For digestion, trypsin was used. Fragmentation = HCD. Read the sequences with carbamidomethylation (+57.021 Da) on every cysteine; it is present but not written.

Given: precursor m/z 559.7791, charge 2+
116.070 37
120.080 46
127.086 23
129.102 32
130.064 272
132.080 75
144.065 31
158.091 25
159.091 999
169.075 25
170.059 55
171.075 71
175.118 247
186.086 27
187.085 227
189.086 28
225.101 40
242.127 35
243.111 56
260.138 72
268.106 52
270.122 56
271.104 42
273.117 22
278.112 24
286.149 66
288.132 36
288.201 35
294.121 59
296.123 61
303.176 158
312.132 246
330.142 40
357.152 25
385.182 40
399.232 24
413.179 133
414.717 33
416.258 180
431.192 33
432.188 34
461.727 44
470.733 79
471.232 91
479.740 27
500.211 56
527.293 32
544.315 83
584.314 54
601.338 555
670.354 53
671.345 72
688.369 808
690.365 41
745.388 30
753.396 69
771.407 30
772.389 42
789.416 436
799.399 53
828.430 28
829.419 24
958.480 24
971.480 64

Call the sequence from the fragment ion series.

The 2+ precursor ion, m/z 559.7791, has neutral mass 1117.544 Da.

With water plus a proton (19.018) as the starting point, the y ladder from the C-terminus reads:
y1 175.118: +156.100 = R
y2 303.176: +128.058 = Q
y3 416.258: +113.082 = L/I
y4 544.315: +128.057 = Q
y5 601.338: +57.023 = G
y6 688.369: +87.031 = S
y7 789.416: +101.047 = T
From the final y ion to the whole peptide (MH+): 329.13 = an unresolved gap

Beginning at a proton (1.007), read the b ions from the N-terminus:
b1 144.065: +143.058 = T with the terminal +42.01
b2 330.142: +186.077 = W
b3 431.192: +101.050 = T

Peptide match [+42.0106]-TWTSGQLQR; calc. mass 1117.552 Da. The steps do not tell L from I, so the letters chosen there are not shown by the ladders.

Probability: 0.99
Interpreted peaks: y1 +R 175.118, y2 +Q 303.176, y3 +L 416.258, y4 +Q 544.315, y5 +G 601.338, y6 +S 688.369, y7 +T 789.416, b1 +[+42.0106]-T 144.065, b2 +W 330.142, b3 +T 431.192, y1-NH3 158.091, y2-NH3 286.149, y3-NH3 399.232, y4-NH3 527.293, y5-NH3 584.314, y6-H2O 670.354, y6-NH3 671.345, y7-H2O 771.407, y7-NH3 772.389, y8-NH3^2+ 479.740, b2-H2O 312.132, b3-H2O 413.179, b4-H2O 500.211, a1 116.070, internal TS-H2O 171.075, internal GQ 186.086, internal TS 189.086, internal WT-CO 260.138, internal WT-H2O 270.122, internal SGQ 273.117, internal WT 288.132, internal WTSG 432.188, imm(W) 159.091